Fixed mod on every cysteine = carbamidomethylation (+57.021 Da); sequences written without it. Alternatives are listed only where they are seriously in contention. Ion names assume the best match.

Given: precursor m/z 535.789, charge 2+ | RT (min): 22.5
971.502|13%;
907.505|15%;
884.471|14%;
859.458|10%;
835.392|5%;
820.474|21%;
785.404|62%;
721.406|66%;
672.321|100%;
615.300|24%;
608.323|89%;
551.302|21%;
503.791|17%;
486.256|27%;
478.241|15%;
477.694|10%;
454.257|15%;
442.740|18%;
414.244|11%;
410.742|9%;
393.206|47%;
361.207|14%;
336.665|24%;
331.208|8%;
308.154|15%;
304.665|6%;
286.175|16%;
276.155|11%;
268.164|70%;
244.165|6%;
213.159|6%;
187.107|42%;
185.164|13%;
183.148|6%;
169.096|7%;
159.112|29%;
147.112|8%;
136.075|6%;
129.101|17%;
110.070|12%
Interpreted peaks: immonium H (110.070) | a2 (159.112) | b2-H2O (169.096) | int. VL-CO (185.164) | b2 (187.107) | int. VL (213.159) | b3-H2O (268.164) | y4-CH4SO²⁺ (276.155) | b3 (286.175) | y5-CH4SO²⁺ (304.665) | y4²⁺ (308.154) | y2 (331.208) | y5²⁺ (336.665) | y6-CH4SO²⁺ (361.207) | y6²⁺ (393.206) | y7-CH4SO²⁺ (410.742) | y3-CH4SO (414.244) | y7²⁺ (442.740) | y8-CH4SO²⁺ (454.257) | y3 (478.241) | y8²⁺ (486.256) | precursor-CH4SO²⁺ (503.791) | y4-CH4SO (551.302) | y5-CH4SO (608.323) | y4 (615.300) | y5 (672.321) | y6-CH4SO (721.406) | y6 (785.404) | y7-CH4SO (820.474) | y7 (884.471) | y8-CH4SO (907.505) | y8 (971.502)
Peptide: VSVLGHM[Oxidation]QR[Dimethyl]
Reliability: 90%
Other candidates: none close
Formula: C45H79N15O13S
Share of listed intensity explained: 93%
Bonds covered: 7 of 8
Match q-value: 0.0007
Species: Flavobacterium johnsoniae
Measured neutral mass: 1069.563 Da

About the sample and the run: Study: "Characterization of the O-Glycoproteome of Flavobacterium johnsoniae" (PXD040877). The sample material stems from Flavobacterium johnsoniae UW101. Enzyme: trypsin. Mass spectrometer used: Orbitrap Fusion Lumos.